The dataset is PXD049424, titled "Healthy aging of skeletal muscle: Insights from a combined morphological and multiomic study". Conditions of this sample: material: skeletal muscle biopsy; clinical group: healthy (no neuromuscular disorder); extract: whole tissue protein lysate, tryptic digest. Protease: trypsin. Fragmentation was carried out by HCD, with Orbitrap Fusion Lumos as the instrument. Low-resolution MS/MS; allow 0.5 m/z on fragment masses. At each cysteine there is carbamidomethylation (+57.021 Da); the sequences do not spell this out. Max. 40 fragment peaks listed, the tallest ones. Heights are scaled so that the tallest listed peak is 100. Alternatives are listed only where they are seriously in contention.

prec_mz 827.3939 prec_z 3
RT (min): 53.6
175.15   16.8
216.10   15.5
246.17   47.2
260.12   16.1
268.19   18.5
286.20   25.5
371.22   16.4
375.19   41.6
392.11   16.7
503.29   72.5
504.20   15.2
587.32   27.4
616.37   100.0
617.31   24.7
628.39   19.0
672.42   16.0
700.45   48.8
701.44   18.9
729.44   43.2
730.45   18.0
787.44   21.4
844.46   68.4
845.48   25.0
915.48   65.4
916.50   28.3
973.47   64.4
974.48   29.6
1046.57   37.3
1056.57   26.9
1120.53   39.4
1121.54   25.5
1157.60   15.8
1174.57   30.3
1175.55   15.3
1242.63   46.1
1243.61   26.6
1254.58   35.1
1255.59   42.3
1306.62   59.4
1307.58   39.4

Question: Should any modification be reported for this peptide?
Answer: Yes, report oxidation on M13.

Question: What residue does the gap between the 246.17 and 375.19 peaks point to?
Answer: Difference 129.02, in line with glutamate (E) (residue mass 129.04).

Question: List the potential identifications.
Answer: KLETDISQMQGEM[Oxidation]EDILQEAR
Match confidence: 0.99

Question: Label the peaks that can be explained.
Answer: 616.37 y5 | 503.29 y4 | 844.46 y7 | 915.48 b8 | 973.47 y8 | 1306.62 y11 | 700.45 b6 | 246.17 y2 | 729.44 y6 | 375.19 y3 | 1307.58 y11 M+1 | 1120.53 y9 | 1046.57 b9 | 1174.57 b10 | 974.48 y8 M+1 | 916.50 b8 M+1 | 587.32 b5 | 1121.54 y9 M+1 | 845.48 y7 M+1 | 617.31 y5 M+1 | 787.44 b7 | 701.44 b6 M+1 | 730.45 y6 M+1 | 175.15 y1 | 371.22 b3 | 1157.60 b10-NH3 | 1175.55 b10 M+1 | 504.20 y4 M+1

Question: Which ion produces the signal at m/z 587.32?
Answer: Assignment for m/z 587.32: b5, i.e. the first 5 residues (KLETD), charge 1+.

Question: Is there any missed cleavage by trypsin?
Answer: Missed cleavage count: 1; located after K1.

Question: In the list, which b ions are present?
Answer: b3, b5, b6, b7, b8, b9 and b10.

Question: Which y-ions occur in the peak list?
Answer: y1, y2, y3, y4, y5, y6, y7, y8, y9 and y11.